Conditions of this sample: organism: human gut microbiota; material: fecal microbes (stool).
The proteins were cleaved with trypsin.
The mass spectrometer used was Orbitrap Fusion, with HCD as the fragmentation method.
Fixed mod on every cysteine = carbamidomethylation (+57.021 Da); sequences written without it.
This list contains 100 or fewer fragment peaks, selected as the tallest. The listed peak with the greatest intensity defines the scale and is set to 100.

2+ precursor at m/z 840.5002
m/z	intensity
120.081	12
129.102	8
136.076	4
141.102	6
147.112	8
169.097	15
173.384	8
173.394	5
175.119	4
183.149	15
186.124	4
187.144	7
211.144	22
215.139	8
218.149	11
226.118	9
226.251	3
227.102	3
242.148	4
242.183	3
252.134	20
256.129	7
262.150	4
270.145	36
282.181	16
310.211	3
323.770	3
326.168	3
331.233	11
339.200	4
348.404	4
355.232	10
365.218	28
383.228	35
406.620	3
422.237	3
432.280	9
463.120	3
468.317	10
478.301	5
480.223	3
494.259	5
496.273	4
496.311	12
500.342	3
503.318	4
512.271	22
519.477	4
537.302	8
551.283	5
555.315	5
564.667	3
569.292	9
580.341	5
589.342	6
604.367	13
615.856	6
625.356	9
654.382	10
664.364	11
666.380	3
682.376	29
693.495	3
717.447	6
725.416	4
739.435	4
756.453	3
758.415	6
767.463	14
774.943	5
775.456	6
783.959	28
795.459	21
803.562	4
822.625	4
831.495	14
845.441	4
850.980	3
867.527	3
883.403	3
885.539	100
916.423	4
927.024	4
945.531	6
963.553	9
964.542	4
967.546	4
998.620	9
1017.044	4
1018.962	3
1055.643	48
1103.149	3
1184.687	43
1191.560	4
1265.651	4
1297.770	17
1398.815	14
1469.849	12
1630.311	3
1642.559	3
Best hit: IPATLEGLPAITATLAK - secure, 99%
PTMs: none
Calculated mass: 1678.9869 Da
Matched intensity: 76%
Bond coverage: 15 of 16
Order not fixed by the main ion series: P9-A10
Peak identities: 885.539: y(9), 1055.643: y(11), 1184.687: y(12), 270.145: PAT internal, 383.228: b(4), 682.376: b(7), 365.218: b(4)-H2O, 783.959: y(16) 2+, 211.144: b(2), 512.271: PATLE internal, 795.459: b(8), 252.134: PAT-H2O internal, 1297.770: y(13), 282.181: b(3), 169.097: PA internal, 183.149: a(2), 1398.815: y(14), 767.463: a(8), 831.495: parent-H2O 2+, 604.367: y(6), 496.311: b(5), 1469.849: y(15), 664.364: b(7)-H2O, 331.233: y(3), 218.149: y(2), 468.317: a(5), 654.382: a(7), 355.232: a(4), 432.280: y(4), 625.356: b(6), 963.553: b(10), 998.620: y(10), 569.292: PATLEG internal, 215.139: TL internal, 129.102: y(1)-H2O, 147.112: y(1), 187.144: TL-CO internal, 141.102: PA-CO internal, 717.447: y(7), 945.531: b(10)-H2O, 478.301: b(5)-H2O, 555.315: PAITAT internal, 339.200: GLPA internal, 503.318: y(5), 867.527: y(9)-H2O